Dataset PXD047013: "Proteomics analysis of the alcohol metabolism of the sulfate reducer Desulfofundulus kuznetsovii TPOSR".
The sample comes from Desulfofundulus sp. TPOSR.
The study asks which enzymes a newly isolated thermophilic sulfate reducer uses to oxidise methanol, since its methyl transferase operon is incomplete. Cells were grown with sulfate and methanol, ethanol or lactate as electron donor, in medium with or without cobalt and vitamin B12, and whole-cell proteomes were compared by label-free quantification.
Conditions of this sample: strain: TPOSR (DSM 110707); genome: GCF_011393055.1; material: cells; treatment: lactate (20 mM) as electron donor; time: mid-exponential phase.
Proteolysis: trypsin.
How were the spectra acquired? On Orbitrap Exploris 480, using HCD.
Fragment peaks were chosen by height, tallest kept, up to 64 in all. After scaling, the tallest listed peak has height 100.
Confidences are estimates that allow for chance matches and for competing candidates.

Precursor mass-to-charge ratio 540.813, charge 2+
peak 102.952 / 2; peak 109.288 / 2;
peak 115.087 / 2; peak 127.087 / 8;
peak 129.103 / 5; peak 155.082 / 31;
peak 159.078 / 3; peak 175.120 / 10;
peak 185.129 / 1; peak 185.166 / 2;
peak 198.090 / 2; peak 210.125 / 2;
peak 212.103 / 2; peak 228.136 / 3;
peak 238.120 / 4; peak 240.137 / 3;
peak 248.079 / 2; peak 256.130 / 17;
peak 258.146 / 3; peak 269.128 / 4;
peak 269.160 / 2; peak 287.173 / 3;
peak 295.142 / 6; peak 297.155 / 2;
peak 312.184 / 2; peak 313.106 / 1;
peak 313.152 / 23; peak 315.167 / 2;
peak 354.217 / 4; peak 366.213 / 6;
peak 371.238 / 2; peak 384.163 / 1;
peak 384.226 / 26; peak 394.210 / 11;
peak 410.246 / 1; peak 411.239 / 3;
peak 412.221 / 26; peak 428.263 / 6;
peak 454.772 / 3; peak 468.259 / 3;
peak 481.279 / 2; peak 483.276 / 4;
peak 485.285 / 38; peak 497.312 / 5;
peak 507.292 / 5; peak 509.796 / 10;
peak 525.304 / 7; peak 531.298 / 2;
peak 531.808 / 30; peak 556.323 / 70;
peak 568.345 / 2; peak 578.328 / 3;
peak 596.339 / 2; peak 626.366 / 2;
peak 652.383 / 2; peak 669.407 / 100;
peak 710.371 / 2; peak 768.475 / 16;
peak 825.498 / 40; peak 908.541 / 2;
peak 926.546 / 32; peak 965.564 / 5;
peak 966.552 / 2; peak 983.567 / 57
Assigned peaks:
175.120 y1 +R
371.238 y3 +PV
428.263 y4 +G
485.285 y5 +G
556.323 y6 +A
669.407 y7 +I
768.475 y8 +V
825.498 y9 +G
926.546 y10 +T
983.567 y11 +G
155.082 b2 +PG
256.130 b3 +T
313.152 b4 +G
412.221 b5 +V
525.304 b6 +I
596.339 b7 +A
354.217 y3-NH3
411.239 y4-NH3
468.259 y5-NH3
652.383 y7-NH3
908.541 y10-H2O
454.772 y10-H2O++
965.564 y11-H2O
238.120 b3-H2O
295.142 b4-H2O
394.210 b5-H2O
507.292 b6-H2O
578.328 b7-H2O
127.087 a2
228.136 a3
384.226 a5
497.312 a6
568.345 a7
531.808 p-H2O++
159.078 internal GT
185.129 internal IA
212.103 internal GGP
240.137 internal TGV-H2O
258.146 internal TGV
315.167 internal GTGV
Likeliest peptide: PGTGVIAGGPVR
Est. probability: 0.99
Mods: none
Chemical formula: C47H81N15O14
Calculated mass: 1079.6087 Da
Bonds covered: 10 of 11
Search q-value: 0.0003